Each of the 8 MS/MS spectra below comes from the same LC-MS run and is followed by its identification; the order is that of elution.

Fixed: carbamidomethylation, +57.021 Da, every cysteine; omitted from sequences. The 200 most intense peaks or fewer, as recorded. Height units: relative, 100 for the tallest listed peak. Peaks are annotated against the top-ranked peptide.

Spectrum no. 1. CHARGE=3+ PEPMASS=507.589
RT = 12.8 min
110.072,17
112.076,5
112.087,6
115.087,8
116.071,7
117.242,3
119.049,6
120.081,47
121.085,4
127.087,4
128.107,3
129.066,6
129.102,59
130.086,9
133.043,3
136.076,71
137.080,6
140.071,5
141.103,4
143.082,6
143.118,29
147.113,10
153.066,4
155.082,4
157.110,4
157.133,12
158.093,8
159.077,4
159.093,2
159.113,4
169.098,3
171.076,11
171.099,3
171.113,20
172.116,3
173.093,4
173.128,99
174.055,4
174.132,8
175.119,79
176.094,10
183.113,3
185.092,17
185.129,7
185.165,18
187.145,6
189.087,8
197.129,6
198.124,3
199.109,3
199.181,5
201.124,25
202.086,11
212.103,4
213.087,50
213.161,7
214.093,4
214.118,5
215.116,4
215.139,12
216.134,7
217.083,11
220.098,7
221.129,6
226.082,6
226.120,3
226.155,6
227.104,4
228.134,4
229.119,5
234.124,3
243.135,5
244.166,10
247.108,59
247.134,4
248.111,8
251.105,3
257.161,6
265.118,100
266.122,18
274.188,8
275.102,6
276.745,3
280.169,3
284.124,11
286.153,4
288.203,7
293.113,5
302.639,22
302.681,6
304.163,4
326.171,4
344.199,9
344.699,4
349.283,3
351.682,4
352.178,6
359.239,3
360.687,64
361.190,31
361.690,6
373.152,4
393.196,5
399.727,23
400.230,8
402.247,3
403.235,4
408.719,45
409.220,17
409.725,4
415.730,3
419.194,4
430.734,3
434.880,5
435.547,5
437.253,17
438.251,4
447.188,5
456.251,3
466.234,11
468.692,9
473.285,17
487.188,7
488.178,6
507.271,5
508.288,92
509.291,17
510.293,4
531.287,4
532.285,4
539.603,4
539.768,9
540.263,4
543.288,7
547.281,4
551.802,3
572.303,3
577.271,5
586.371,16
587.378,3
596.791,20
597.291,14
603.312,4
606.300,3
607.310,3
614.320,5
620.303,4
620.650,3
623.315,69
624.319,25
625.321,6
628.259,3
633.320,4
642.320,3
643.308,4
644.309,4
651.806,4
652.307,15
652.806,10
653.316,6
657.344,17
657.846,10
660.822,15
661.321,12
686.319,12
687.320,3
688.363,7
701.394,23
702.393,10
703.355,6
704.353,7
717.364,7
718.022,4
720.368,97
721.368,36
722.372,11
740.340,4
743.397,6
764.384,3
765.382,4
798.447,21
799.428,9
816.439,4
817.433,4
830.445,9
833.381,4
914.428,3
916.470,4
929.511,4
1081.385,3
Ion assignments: 175.119 [y1], 304.163 [y2], 703.355 [y6], 352.178 [y6++], 816.439 [y7], 408.719 [y7++], 466.234 [y8++], 539.768 [y9++], 596.791 [y10++], 660.822 [y11++], 717.364 [y12++], 201.124 [b2], 157.110 [y1-H2O], 158.093 [y1-NH3], 286.153 [y2-H2O], 686.319 [y6-NH3], 651.806 [y11-H2O++], 652.307 [y11-NH3++], 183.113 [b2-H2O], 914.428 [b9-H2O], 173.128 [a2], 228.134 [int IGG], 112.087 [R-NH3 immonium], 120.081 [F immonium], 121.085 [F immonium M+1], 174.132 [a2 M+1], 409.220 [y7++ M+1], 409.725 [y7++ M+2], 597.291 [y10++ M+1], 652.806 [y11-NH3++ M+1], 661.321 [y11++ M+1], 687.320 [y6-NH3 M+1]
Sequence: SLQNFDIGGERER - secure, 99%
Formula: C63H101N21O23
Calculated monoisotopic mass: 1519.7379 Da
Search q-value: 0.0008
Neutral mass: 1519.745 Da

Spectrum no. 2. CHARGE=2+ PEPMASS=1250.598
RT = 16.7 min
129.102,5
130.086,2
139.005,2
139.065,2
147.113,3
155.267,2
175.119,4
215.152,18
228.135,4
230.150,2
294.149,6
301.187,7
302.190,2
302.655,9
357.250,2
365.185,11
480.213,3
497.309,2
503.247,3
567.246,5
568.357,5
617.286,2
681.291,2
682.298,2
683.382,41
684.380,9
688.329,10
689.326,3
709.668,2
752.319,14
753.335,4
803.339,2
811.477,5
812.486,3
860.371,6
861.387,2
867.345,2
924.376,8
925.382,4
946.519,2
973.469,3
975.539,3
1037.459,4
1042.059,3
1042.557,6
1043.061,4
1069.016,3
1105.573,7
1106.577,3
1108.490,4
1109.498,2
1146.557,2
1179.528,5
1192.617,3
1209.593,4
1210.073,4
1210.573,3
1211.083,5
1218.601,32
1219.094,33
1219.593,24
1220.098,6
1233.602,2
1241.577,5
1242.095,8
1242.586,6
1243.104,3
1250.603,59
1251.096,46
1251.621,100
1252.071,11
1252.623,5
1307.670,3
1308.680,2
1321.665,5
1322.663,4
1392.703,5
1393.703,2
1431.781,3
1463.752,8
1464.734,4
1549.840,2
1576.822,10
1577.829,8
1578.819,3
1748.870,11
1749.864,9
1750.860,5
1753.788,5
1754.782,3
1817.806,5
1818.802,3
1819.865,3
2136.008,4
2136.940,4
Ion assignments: 147.113 [y1], 294.149 [y2], 365.185 [y3], 480.213 [y4], 567.246 [y5], 681.291 [y6], 752.319 [y7], 867.345 [y8], 924.376 [y9], 1037.459 [y10], 1108.490 [y11], 1179.528 [y12], 1817.806 [y17], 568.357 [b5], 683.382 [b6], 811.477 [b7], 1105.573 [b9], 1192.617 [b10], 1321.665 [b11], 1392.703 [b12], 1463.752 [b13], 1576.822 [b14], 1748.870 [b16], 2136.008 [b20], 129.102 [y1-H2O], 130.086 [y1-NH3], 230.150 [y2-CH4SO], 301.187 [y3-CH4SO], 503.247 [y5-CH4SO], 617.286 [y6-CH4SO], 860.371 [y9-CH4SO], 688.329 [b12-NH3++], 1218.601 [prec-CH4SO++], 1241.577 [prec-H2O++], 1242.095 [prec-NH3++], 1250.603 [prec++], 228.135 [int VQ], 302.190 [y3-CH4SO M+1], 682.298 [y6 M+1], 684.380 [b6 M+1], 812.486 [b7 M+1], 925.382 [y9 M+1], 1106.577 [b9 M+1], 1109.498 [y11 M+1], 1219.094 [prec-CH4SO++ M+1], 1219.593 [prec-CH4SO++ M+2], 1220.098 [prec-CH4SO++ M+3], 1242.586 [prec-NH3++ M+1], 1251.096 [prec++ M+1], 1322.663 [b11 M+1], 1393.703 [b12 M+1], 1577.829 [b14 M+1], 1578.819 [b14 M+2], 1749.864 [b16 M+1], 1750.860 [b16 M+2], 1818.802 [y17 M+1]
Sequence: RVQLADKYMSEAALGDANSDAM(ox)K - secure, 99%
Formula: C103H170N30O38S2
Calculated monoisotopic mass: 2499.1734 Da
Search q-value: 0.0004
Neutral mass: 2499.181 Da

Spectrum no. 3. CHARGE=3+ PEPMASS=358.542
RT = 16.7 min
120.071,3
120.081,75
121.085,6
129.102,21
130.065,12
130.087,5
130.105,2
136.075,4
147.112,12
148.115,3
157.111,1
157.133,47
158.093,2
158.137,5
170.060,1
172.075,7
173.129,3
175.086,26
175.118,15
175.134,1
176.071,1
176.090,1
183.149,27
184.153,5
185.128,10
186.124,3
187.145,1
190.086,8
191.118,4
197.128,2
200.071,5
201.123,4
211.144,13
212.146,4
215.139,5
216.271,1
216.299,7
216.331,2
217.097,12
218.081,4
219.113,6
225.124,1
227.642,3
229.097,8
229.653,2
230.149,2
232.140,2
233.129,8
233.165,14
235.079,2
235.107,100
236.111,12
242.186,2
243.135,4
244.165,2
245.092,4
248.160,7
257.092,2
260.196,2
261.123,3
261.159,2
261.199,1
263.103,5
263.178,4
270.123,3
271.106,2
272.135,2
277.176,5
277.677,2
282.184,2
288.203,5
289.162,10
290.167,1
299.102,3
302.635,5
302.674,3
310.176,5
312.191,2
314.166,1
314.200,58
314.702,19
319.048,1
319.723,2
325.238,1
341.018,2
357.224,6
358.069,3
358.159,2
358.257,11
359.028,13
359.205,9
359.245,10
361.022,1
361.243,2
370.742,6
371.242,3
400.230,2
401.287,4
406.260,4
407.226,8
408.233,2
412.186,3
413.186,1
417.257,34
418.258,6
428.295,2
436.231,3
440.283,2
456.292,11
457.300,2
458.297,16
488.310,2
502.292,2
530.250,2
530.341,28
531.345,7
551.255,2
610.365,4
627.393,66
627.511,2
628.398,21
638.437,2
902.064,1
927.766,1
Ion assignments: 175.118 [y1], 289.162 [y2], 417.257 [y3], 530.341 [y4], 627.393 [y5], 314.200 [y5++], 370.742 [y6++], 406.260 [y7++], 263.103 [b2], 158.093 [y1-NH3], 272.135 [y2-NH3], 400.230 [y3-NH3], 610.365 [y5-NH3], 245.092 [b2-H2O], 235.107 [a2], 157.133 [int AL-CO], 183.149 [int LP-CO], 185.128 [int AL], 191.118 [int FA-CO], 211.144 [int LP], 219.113 [int FA], 242.186 [int LK], 120.081 [F immonium], 121.085 [F immonium M+1], 158.137 [int AL-CO M+1], 184.153 [int LP-CO M+1], 212.146 [int LP M+1], 236.111 [a2 M+1], 290.167 [y2 M+1], 314.702 [y5++ M+1], 371.242 [y6++ M+1], 418.258 [y3 M+1], 531.345 [y4 M+1], 628.398 [y5 M+1]
Sequence: DFALPLKNR - secure, 99%
Formula: C49H80N14O13
Calculated monoisotopic mass: 1072.6029 Da
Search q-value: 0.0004
Neutral mass: 1072.604 Da

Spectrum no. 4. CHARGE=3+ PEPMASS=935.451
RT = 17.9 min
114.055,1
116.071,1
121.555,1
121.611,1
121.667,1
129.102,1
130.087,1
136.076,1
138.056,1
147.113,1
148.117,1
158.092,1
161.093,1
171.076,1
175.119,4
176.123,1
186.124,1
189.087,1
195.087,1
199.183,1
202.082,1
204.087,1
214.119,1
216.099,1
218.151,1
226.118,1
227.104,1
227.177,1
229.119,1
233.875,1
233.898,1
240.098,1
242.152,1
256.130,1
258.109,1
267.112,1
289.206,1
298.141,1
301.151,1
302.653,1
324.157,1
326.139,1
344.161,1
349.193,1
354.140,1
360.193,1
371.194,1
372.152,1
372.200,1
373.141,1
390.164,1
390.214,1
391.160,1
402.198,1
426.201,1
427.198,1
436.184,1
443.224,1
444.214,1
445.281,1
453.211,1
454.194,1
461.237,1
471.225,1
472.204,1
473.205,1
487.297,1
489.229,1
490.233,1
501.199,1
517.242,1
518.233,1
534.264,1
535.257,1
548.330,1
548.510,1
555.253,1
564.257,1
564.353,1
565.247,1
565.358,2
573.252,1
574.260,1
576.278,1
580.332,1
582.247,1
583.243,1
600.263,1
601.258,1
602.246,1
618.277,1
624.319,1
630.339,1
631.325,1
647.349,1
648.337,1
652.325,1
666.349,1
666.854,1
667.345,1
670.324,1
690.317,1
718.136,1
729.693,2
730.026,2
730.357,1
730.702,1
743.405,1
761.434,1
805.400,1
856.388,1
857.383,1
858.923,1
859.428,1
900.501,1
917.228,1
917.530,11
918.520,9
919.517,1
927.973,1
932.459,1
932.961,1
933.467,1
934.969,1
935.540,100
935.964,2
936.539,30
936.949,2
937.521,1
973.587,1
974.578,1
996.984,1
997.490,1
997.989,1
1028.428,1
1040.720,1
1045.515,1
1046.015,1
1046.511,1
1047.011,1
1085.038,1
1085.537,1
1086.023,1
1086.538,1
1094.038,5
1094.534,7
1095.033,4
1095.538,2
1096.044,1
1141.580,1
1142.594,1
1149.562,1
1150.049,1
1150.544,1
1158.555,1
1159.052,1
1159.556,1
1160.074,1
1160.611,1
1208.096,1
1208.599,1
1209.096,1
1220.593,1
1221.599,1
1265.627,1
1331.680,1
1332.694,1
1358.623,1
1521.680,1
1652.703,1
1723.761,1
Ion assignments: 175.119 [y1], 973.587 [y8], 487.297 [y8++], 580.332 [y10++], 1331.680 [y12], 666.349 [y12++], 858.923 [y17++], 932.459 [y18++], 996.984 [y19++], 1045.515 [y20++], 1094.038 [y21++], 1158.555 [y22++], 1208.096 [y23++], 189.087 [b2], 390.164 [b4], 489.229 [b5], 618.277 [b6], 1358.623 [b14], 158.092 [y1-NH3], 1085.038 [y21-H2O++], 1085.537 [y21-NH3++], 1149.562 [y22-H2O++], 1150.049 [y22-NH3++], 171.076 [b2-H2O], 258.109 [b3-H2O], 372.152 [b4-H2O], 373.141 [b4-NH3], 471.225 [b5-H2O], 472.204 [b5-NH3], 600.263 [b6-H2O], 601.258 [b6-NH3], 161.093 [a2], 461.237 [a5], 214.119 [int AAA], 301.151 [int SNV], 324.157 [int EPP], 402.198 [int TSNV], 176.123 [y1 M+1], 473.205 [b5-NH3 M+1], 490.233 [b5 M+1], 666.854 [y12++ M+1], 859.428 [y17++ M+1], 932.961 [y18++ M+1], 933.467 [y18++ M+2], 997.490 [y19++ M+1], 997.989 [y19++ M+2], 1046.015 [y20++ M+1], 1046.511 [y20++ M+2], 1047.011 [y20++ M+3], 1094.534 [y21++ M+1], 1095.033 [y21++ M+2], 1095.538 [y21++ M+3], 1150.544 [y22-NH3++ M+1], 1159.052 [y22++ M+1], 1159.556 [y22++ M+2], 1208.599 [y23++ M+1], 1209.096 [y23++ M+2], 1332.694 [y12 M+1]
Sequence: STSNVEPPEFGAAADGDADRNMVLGKR - secure, 99%
Formula: C116H186N36O43S
Calculated monoisotopic mass: 2803.3195 Da
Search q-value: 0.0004
Neutral mass: 2803.331 Da

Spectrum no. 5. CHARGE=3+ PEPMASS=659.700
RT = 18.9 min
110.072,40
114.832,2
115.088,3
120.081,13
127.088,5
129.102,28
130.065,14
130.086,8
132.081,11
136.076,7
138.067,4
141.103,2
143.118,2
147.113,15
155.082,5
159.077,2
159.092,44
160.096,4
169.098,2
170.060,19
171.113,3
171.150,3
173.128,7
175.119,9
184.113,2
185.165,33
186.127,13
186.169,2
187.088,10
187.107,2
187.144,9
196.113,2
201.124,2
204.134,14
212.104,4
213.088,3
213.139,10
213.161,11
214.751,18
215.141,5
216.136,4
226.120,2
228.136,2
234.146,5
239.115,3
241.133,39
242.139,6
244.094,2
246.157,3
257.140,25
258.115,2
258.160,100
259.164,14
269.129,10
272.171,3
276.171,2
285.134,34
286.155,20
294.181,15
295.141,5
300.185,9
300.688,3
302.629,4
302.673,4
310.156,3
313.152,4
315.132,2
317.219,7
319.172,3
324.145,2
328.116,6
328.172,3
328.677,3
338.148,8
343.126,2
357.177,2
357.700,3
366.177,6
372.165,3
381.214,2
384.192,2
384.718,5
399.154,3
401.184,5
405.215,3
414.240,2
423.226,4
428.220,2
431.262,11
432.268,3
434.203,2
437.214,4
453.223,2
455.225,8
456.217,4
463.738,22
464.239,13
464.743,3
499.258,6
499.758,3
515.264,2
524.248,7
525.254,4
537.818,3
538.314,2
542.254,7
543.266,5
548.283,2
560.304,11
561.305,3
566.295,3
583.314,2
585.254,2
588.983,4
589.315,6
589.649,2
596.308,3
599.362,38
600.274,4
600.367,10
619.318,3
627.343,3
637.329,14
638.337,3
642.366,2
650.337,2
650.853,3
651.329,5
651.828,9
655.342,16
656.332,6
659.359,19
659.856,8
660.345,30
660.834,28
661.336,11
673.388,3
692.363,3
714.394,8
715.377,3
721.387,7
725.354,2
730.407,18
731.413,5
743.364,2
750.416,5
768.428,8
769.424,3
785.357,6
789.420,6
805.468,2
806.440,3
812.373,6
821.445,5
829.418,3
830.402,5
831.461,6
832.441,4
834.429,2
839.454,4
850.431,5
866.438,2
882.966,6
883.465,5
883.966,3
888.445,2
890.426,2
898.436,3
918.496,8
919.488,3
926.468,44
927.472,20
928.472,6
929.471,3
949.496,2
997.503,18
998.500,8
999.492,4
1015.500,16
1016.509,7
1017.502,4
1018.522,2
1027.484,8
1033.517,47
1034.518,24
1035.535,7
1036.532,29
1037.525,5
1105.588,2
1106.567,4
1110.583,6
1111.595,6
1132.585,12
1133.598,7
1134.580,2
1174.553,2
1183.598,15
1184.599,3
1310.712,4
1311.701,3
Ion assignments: 175.119 [y1], 216.136 [y3++], 599.362 [y5], 300.185 [y5++], 714.394 [y6], 357.700 [y6++], 829.418 [y7], 926.468 [y8], 463.738 [y8++], 997.503 [y9], 499.258 [y9++], 1110.583 [y10], 1310.712 [y12], 834.429 [y17++], 882.966 [y18++], 588.983 [y18+++], 213.161 [b2], 414.240 [y3-NH3], 455.225 [y8-NH3++], 185.165 [a2], 186.169 [a2 M+1], 300.688 [y5++ M+1], 464.239 [y8++ M+1], 464.743 [y8++ M+2], 499.758 [y9++ M+1], 589.315 [y18+++ M+1], 589.649 [y18+++ M+2], 600.367 [y5 M+1], 883.465 [y18++ M+1], 883.966 [y18++ M+2], 927.472 [y8 M+1], 928.472 [y8 M+2], 929.471 [y8 M+3], 998.500 [y9 M+1], 1111.595 [y10 M+1]
Sequence: IVPGGTAASLLAPDDPAQKR - probable, 90%
Formula: C86H145N25O28
Calculated monoisotopic mass: 1976.0691 Da
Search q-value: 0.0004
Neutral mass: 1976.078 Da

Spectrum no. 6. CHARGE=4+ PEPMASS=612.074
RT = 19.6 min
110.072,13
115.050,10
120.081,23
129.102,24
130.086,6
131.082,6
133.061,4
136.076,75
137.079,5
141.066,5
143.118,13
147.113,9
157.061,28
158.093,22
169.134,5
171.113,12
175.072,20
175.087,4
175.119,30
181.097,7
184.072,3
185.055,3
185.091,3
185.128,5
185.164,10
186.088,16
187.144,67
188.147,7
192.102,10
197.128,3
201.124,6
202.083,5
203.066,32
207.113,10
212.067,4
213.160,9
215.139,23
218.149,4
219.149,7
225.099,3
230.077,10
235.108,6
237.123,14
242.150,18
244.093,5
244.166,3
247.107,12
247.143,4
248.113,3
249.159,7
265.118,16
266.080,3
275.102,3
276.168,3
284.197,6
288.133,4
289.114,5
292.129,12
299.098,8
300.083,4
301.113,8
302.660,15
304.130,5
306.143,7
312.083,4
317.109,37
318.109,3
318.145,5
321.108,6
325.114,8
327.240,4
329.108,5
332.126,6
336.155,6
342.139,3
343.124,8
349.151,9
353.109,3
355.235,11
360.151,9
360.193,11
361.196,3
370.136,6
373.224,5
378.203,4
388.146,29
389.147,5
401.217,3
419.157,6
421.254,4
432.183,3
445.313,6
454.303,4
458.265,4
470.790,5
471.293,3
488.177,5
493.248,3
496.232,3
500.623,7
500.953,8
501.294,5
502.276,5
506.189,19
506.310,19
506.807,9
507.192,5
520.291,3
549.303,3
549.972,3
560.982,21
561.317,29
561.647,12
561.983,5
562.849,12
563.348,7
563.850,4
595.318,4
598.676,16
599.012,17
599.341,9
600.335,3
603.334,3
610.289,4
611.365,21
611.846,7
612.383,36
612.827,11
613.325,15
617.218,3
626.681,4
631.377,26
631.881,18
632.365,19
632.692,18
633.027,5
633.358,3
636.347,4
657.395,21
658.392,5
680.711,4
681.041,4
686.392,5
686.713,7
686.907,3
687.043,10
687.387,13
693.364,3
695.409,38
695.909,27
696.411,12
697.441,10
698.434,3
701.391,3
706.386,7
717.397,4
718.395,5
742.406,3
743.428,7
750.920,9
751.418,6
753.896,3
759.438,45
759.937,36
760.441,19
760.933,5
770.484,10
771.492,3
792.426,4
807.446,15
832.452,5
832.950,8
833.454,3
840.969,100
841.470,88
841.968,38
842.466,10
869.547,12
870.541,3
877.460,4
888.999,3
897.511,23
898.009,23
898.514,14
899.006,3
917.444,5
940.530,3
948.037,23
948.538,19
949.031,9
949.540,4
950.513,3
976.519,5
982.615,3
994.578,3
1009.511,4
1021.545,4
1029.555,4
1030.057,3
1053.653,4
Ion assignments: 175.119 [y1], 697.441 [y6], 470.790 [y8++], 506.310 [y9++], 562.849 [y10++], 631.377 [y11++], 421.254 [y11+++], 695.409 [y12++], 759.438 [y13++], 840.969 [y14++], 560.982 [y14+++], 897.511 [y15++], 598.676 [y15+++], 948.037 [y16++], 632.365 [y16+++], 686.713 [y17+++], 203.066 [b2], 317.109 [b3], 388.146 [b4], 158.093 [y1-NH3], 994.578 [y9-NH3], 750.920 [y13-NH3++], 832.452 [y14-NH3++], 888.999 [y15-NH3++], 185.055 [b2-H2O], 299.098 [b3-H2O], 300.083 [b3-NH3], 370.136 [b4-H2O], 175.072 [a2], 289.114 [a3], 360.151 [a4], 169.134 [int PV-CO], 185.128 [int LA], 185.164 [int VL-CO], 186.088 [int NA], 187.144 [int TI-CO], 197.128 [int PV], 202.083 [int DN-CO], 207.113 [int AY-CO], 213.160 [int VL], 215.139 [int TI], 230.077 [int DN], 235.108 [int AY], 237.123 [int YT-CO], 247.107 [int YT-H2O], 265.118 [int YT], 292.129 [int YQ], 301.113 [int DNA], 318.145 [int AYT-H2O], 336.155 [int AYT], 349.151 [int NAY], 360.193 [int YTI-H2O], 378.203 [int YTI], 110.072 [H immonium], 136.076 [Y immonium], 137.079 [Y immonium M+1], 188.147 [int TI-CO M+1], 248.113 [int YT-H2O M+1], 361.196 [int YTI-H2O M+1], 389.147 [b4 M+1], 471.293 [y8++ M+1], 506.807 [y9++ M+1], 561.317 [y14+++ M+1], 561.647 [y14+++ M+2], 561.983 [y14+++ M+3], 563.348 [y10++ M+1], 563.850 [y10++ M+2], 599.012 [y15+++ M+1], 599.341 [y15+++ M+2], 631.881 [y11++ M+1], 687.043 [y17+++ M+1], 695.909 [y12++ M+1], 696.411 [y12++ M+2], 751.418 [y13-NH3++ M+1], 759.937 [y13++ M+1], 760.441 [y13++ M+2], 832.950 [y14-NH3++ M+1], 833.454 [y14-NH3++ M+2], 841.470 [y14++ M+1], 841.968 [y14++ M+2], 842.466 [y14++ M+3], 898.009 [y15++ M+1], 898.514 [y15++ M+2], 948.538 [y16++ M+1]
Sequence: SDNAYTIYQQHLASRPVNVLR - secure, 99%
Formula: C107H169N33O33
Calculated monoisotopic mass: 2444.2561 Da
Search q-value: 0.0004
Neutral mass: 2444.267 Da

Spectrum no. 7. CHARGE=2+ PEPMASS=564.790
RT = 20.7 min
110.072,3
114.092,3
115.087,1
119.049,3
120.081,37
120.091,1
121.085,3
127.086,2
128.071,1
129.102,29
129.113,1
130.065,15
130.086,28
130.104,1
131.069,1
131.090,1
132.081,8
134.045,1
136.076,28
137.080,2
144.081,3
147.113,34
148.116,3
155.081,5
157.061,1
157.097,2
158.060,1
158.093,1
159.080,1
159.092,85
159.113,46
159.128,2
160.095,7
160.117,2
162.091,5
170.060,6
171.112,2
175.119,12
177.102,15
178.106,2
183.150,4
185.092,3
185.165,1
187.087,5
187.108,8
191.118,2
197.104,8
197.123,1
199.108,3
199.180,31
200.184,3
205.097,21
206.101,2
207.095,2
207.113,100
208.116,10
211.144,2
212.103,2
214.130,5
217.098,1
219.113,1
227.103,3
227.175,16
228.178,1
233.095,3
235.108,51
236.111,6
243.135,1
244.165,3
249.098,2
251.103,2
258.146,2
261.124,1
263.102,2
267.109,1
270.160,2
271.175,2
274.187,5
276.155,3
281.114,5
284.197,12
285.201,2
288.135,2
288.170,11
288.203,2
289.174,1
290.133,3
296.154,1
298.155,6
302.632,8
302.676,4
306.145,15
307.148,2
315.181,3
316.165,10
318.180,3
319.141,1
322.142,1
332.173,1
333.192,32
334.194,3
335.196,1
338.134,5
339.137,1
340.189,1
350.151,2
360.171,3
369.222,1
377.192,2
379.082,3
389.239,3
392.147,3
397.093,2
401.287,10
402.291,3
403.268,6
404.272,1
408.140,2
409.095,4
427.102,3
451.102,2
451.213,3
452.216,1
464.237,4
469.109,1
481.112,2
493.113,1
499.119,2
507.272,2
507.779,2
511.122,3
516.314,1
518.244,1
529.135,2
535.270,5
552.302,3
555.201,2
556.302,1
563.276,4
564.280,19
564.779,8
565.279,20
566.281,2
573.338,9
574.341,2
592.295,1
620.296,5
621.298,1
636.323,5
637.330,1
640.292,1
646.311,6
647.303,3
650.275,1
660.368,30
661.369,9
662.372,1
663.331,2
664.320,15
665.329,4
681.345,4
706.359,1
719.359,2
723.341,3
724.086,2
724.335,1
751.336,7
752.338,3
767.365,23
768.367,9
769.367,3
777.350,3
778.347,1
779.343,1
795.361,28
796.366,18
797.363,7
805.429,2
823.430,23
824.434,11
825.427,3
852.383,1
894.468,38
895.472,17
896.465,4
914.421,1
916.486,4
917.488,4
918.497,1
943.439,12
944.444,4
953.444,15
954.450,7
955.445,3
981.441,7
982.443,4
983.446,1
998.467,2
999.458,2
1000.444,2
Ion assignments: 175.119 [y1], 288.203 [y2], 401.287 [y3], 516.314 [y4], 573.338 [y5], 660.368 [y6], 823.430 [y7], 894.468 [y8], 235.108 [b2], 306.145 [b3], 158.093 [y1-NH3], 271.175 [y2-NH3], 217.098 [b2-H2O], 288.135 [b3-H2O], 207.113 [a2], 322.142 [int AYS], 120.081 [F immonium], 129.113 [R immonium], 136.076 [Y immonium], 121.085 [F immonium M+1], 137.080 [Y immonium M+1], 208.116 [a2 M+1], 236.111 [b2 M+1], 307.148 [b3 M+1], 402.291 [y3 M+1], 574.341 [y5 M+1], 661.369 [y6 M+1], 662.372 [y6 M+2], 824.434 [y7 M+1], 895.472 [y8 M+1]
Sequence: SFAYSGDLLR - secure, 99%
Formula: C51H77N13O16
Calculated monoisotopic mass: 1127.5611 Da
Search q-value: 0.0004
Neutral mass: 1127.565 Da

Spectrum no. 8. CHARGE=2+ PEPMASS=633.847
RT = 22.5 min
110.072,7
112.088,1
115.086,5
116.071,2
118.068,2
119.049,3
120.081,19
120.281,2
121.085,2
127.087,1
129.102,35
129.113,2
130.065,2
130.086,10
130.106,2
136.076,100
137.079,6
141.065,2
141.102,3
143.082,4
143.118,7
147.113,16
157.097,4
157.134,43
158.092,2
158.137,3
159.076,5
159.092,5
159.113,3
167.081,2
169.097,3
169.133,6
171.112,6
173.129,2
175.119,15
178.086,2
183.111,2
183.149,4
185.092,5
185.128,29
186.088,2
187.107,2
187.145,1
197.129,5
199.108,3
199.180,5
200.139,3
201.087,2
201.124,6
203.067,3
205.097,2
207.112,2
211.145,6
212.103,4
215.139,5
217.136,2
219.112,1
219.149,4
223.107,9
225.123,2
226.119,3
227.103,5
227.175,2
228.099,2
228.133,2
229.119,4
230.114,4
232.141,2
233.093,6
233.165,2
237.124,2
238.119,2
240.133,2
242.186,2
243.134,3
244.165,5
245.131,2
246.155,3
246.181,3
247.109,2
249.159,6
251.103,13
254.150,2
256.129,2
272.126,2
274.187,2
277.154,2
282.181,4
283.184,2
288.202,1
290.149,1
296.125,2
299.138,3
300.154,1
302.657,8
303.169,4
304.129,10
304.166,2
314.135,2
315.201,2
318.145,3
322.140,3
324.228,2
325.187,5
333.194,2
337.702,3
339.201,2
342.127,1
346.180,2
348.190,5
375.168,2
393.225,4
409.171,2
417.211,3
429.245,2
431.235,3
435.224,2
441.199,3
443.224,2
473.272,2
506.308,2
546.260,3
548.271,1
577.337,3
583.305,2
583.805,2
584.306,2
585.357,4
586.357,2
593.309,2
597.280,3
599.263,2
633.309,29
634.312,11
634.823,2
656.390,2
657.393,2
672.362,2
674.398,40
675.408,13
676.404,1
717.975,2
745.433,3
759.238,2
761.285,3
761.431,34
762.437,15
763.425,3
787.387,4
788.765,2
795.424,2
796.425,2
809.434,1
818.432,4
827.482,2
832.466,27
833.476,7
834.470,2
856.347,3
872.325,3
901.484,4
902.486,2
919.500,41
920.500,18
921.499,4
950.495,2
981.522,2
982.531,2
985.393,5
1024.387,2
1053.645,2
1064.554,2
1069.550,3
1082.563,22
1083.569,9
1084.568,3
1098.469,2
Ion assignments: 175.119 [y1], 246.155 [y2], 393.225 [y3], 506.308 [y4], 674.398 [y6], 337.702 [y6++], 761.431 [y7], 832.466 [y8], 919.500 [y9], 1082.563 [y10], 185.128 [b2], 348.190 [b3], 435.224 [b4], 158.092 [y1-NH3], 901.484 [y9-H2O], 1064.554 [y10-H2O], 417.211 [b4-H2O], 157.134 [a2], 141.065 [int SA-H2O], 141.102 [int PA-CO], 157.097 [int SP-CO], 159.076 [int SA], 167.081 [int SP-H2O], 169.097 [int PA], 185.092 [int SP], 219.112 [int FA], 223.107 [int YS-CO], 233.093 [int YS-H2O], 238.119 [int ASP-H2O], 249.159 [int LY-CO], 251.103 [int YS], 256.129 [int ASP], 277.154 [int LY], 282.181 [int PAL], 304.129 [int YSA-H2O], 322.140 [int YSA], 409.171 [int YSAS], 112.088 [R-NH3 immonium], 120.081 [F immonium], 129.113 [R immonium], 136.076 [Y immonium], 121.085 [F immonium M+1], 137.079 [Y immonium M+1], 158.137 [a2 M+1], 762.437 [y7 M+1], 833.476 [y8 M+1], 902.486 [y9-H2O M+1], 920.500 [y9 M+1], 921.499 [y9 M+2], 1083.569 [y10 M+1], 1084.568 [y10 M+2]
Sequence: ALYSASPALFAR - secure, 99%
Formula: C59H91N15O16
Calculated monoisotopic mass: 1265.6768 Da
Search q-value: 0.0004
Neutral mass: 1265.679 Da

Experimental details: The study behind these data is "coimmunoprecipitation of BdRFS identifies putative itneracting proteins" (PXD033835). The sample analysed here came from Brachypodium distachyon. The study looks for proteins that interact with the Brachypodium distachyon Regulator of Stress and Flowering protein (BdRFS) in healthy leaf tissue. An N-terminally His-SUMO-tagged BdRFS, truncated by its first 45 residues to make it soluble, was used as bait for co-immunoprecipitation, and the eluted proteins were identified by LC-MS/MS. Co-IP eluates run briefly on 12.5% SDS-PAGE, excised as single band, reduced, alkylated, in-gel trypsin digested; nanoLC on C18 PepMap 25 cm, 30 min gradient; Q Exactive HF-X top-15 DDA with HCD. The proteins were cleaved with trypsin. Precursors were fragmented using HCD.